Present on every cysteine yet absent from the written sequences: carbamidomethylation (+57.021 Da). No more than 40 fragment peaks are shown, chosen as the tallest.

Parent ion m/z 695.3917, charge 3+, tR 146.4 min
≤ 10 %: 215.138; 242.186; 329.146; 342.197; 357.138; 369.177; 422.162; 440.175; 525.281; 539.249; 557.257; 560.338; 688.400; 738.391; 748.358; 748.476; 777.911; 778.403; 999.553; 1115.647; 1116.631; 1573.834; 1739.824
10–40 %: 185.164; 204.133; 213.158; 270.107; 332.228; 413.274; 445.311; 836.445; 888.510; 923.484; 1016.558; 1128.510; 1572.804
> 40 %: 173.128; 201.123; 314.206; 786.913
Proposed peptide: SILVVPGDSTVQSIQDLKGK - near certain
Mods: none | Theoretical neutral mass: 2083.1525 Da | Precursor error: +0.4 ppm | Matched intensity: 82% | Cleavages seen: 12 of 19 | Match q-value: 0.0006 | Observed mass: 2083.153 Da
Interpreted peaks: 204.133 -> y2; 332.228 -> y3; 445.311 -> y4; 560.338 -> y5; 688.400 -> y6; 888.510 -> y8; 1115.647 -> y10; 738.391 -> y14^2; 1572.804 -> y15; 786.913 -> y15^2; 836.445 -> y16^2; 201.123 -> b2; 314.206 -> b3; 413.274 -> b4; 777.911 -> y15-H2O^2; 778.403 -> y15-NH3^2; 173.128 -> a2; 185.164 -> int LV-CO; 213.158 -> int LV; 242.186 -> int LK; 270.107 -> int PGD; 357.138 -> int PGDS; 369.177 -> int VPGD; 557.257 -> int PGDSTV

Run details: The sample: organism: Trichodesmium; material: colonies of mixed morphology; setting: open ocean surface, subtropical Atlantic; extract: SDS protein extract, tryptic digest. The protein sample was treated with trypsin for digestion. The mass spectrometer used for acquisition was Q Exactive HF.